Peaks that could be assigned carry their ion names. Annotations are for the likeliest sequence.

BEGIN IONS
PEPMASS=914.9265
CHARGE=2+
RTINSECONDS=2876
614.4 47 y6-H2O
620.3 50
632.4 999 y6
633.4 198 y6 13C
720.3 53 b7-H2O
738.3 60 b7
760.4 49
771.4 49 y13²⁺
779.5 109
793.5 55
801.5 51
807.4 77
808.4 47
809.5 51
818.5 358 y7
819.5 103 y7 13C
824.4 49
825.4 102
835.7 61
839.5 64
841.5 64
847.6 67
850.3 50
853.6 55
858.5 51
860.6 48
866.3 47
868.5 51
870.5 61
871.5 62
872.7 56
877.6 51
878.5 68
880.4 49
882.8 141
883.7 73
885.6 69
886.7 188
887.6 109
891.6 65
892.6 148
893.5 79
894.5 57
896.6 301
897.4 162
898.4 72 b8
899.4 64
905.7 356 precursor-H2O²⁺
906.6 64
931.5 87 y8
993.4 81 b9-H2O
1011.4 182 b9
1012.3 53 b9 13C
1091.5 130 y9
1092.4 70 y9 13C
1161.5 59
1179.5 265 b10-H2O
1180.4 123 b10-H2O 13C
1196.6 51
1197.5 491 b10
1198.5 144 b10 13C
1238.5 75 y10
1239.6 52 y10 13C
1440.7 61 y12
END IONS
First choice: DTATSDFC[+57.0215]LWPSTLSK, fairly high, 90%
PTMs: carbamidomethylation on C8; Formula: C80H121N19O28S; Calculated mass: 1827.8349 Da; Error: +1.9 ppm; Intensity explained: 56%; Backbone bonds with an ion: 7 of 15; Specificity: one end was not made by the enzyme; Order not fixed by the main ion series: D1-A3, S5-D6, P11-K16

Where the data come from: Conditions of this sample: run type: standard; material: synthetic tryptic peptide pool. Instrument used: Orbitrap Fusion ETD. Fragmentation used: CID. Fragment tolerance: 0.5 m/z. Material: synthetic peptides.